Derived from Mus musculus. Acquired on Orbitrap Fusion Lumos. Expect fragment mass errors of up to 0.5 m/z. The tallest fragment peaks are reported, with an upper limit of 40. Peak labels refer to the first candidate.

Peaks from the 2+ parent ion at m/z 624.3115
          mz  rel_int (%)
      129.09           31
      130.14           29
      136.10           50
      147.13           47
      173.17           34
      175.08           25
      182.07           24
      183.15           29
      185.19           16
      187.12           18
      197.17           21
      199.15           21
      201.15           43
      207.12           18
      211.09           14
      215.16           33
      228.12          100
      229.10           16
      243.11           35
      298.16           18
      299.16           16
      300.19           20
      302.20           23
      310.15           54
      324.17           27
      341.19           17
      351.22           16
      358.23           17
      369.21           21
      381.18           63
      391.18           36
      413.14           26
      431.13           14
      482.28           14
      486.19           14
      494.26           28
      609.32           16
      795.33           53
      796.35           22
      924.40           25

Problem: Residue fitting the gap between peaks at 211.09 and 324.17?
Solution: The step is 113.08; leucine or isoleucine (L/I) has residue mass 113.08 and matches it.

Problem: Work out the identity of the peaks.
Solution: 147.13 = y1 +K | 310.15 = y2 +Y | 381.18 = y3 +A | 494.26 = y4 +I | 609.32 = y5 +D | 795.33 = y7 +GE | 924.40 = y8 +E | 211.09 = b2 +[Ammonia-loss]-QV | 324.17 = b3 +L | 129.09 = y1-H2O | 183.15 = a2 | 482.28 = a5 | 136.10 = imm Y | 796.35 = y7 isotope

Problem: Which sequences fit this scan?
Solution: [Ammonia-loss]-QVLEGEDIAYK
Probability correct: 99%

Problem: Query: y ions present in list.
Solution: y1, y2, y3, y4, y5, y7 and y8.